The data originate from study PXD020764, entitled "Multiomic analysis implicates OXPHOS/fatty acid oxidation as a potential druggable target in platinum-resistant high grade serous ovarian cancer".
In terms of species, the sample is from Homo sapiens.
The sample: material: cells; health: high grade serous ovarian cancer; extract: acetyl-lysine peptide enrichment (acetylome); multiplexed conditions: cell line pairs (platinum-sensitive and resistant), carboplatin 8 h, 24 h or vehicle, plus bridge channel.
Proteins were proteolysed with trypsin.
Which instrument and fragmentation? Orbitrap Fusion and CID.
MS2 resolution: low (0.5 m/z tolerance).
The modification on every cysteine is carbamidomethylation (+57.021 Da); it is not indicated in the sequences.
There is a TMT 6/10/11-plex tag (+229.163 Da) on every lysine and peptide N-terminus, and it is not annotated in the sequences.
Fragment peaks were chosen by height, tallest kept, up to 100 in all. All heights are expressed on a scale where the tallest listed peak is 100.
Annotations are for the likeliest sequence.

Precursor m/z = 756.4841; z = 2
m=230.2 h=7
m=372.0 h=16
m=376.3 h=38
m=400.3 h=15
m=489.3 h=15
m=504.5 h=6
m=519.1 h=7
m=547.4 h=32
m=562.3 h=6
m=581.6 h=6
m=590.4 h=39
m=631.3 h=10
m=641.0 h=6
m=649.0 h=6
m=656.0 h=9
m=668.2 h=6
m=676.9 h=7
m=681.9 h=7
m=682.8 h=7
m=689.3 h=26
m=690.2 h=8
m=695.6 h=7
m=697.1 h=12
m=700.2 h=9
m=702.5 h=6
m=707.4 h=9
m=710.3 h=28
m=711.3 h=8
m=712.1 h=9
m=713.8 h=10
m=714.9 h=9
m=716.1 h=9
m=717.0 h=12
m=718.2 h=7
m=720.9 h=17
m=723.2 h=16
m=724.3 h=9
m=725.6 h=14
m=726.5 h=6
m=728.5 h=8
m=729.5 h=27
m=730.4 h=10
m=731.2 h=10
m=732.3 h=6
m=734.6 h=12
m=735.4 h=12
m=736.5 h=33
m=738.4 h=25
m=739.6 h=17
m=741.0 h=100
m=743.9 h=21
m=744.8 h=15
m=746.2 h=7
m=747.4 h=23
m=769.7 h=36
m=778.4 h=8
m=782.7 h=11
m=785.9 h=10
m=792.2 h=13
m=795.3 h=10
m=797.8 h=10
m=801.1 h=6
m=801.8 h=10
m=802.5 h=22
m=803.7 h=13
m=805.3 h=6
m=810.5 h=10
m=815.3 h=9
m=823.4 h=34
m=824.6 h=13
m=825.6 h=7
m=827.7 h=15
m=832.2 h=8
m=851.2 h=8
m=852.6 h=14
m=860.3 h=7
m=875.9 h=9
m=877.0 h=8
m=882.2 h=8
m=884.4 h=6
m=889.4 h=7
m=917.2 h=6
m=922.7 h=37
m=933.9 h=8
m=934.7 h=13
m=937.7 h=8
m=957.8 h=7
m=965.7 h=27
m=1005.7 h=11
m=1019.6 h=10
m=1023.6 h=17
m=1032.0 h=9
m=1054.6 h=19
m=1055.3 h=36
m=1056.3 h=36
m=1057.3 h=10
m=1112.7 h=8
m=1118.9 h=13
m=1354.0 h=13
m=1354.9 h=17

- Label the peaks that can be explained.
  376.3 = y1; 489.3 = y2; 590.4 = y3; 689.3 = y4; 802.5 = y5; 965.7 = y6; 1112.7 = y7; 400.3 = b2; 547.4 = b3; 710.3 = b4; 823.4 = b5; 922.7 = b6; 1023.6 = b7; 805.3 = b5-H2O; 1005.7 = b7-H2O; 747.4 = prec-H2O 2+; 690.2 = y4 iso1; 711.3 = b4 iso1; 803.7 = y5 iso1; 824.6 = b5 iso1

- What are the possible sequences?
  GLFYLVTIK
Confidence: confident
Runners-up: none in contention

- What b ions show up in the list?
  b2, b3, b4, b5, b6 and b7.